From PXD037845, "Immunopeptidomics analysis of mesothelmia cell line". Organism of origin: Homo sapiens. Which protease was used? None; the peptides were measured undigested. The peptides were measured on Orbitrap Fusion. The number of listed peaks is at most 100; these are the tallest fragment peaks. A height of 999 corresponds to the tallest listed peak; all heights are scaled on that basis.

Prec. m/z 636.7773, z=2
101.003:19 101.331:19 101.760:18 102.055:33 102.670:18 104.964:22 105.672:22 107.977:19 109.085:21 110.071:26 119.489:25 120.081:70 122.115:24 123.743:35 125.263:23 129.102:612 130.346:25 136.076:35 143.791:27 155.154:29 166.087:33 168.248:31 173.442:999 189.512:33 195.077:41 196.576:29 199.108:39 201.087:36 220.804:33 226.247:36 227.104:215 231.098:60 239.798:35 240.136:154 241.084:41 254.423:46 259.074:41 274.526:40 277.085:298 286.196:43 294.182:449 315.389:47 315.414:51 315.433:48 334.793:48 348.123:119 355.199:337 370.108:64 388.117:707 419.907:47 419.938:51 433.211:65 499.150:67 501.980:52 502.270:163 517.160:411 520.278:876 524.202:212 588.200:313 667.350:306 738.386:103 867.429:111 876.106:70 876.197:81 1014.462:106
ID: EEM(ox)EAFPEKF, 99%
PTMs: oxidation on M3 | Monoisotopic mass: 1271.5380 Da | Share of listed intensity explained: 59% | Bonds covered: 7 of 9 | Source protein: Proteasome assembly chaperone 4 (PSMG4, Q5JS54) | Protein positions: 114-123 | Taxon: Homo sapiens | Stretches of unproven order: P7-E8
Interpreted peaks: 102.055 a1; 120.081 imm F; 166.087 y1; 199.108 internal PE-CO; 201.087 internal EA; 227.104 internal PE; 231.098 a2; 241.084 b2-H2O; 259.074 internal EM(ox)-H2O; 277.085 internal EM(ox); 294.182 y2; 348.123 internal M(ox)EA; 355.199 internal PEK; 388.117 b3-H2O; 502.270 y4-H2O; 517.160 b4-H2O; 520.278 y4; 588.200 b5-H2O; 667.350 y5; 738.386 y6; 867.429 y7; 1014.462 y8